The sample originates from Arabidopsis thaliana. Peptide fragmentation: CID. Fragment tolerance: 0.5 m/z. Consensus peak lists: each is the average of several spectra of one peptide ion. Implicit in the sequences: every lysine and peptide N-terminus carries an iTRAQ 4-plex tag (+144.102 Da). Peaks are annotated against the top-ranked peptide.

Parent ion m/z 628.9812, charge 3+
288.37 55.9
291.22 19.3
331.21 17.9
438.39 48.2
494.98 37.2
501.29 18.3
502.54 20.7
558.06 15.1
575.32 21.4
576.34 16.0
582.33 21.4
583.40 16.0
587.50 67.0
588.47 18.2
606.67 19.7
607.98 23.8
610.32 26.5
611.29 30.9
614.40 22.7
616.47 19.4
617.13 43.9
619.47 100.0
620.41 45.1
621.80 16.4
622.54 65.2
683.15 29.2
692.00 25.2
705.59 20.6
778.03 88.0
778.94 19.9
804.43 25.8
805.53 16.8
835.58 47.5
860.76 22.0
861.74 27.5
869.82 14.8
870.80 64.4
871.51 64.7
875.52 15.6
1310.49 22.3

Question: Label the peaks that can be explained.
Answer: 291.22 [y1] | 575.32 [y3] | 288.37 [y3++] | 804.43 [y6] | 875.52 [y7] | 438.39 [y7++] | 502.54 [y8++] | 778.03 [y14++] | 835.58 [y15++] | 331.21 [b2] | 1310.49 [b13] | 805.53 [y6 isotope]

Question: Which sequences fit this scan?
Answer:
1. ADGSTFSAEAGGDQRK [very high, 99%]

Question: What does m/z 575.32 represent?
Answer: The peak at m/z 575.32 belongs to y3, i.e. the last 3 residues (QRK), charge 1+.

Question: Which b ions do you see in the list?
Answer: b2 and b13.

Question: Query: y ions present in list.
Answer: y1, y3, y6, y7, y8, y14 and y15.

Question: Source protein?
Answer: Peptidyl-prolyl cis-trans isomerase CYP37, chloroplastic (CYP37, P82869), residues 274 to 289.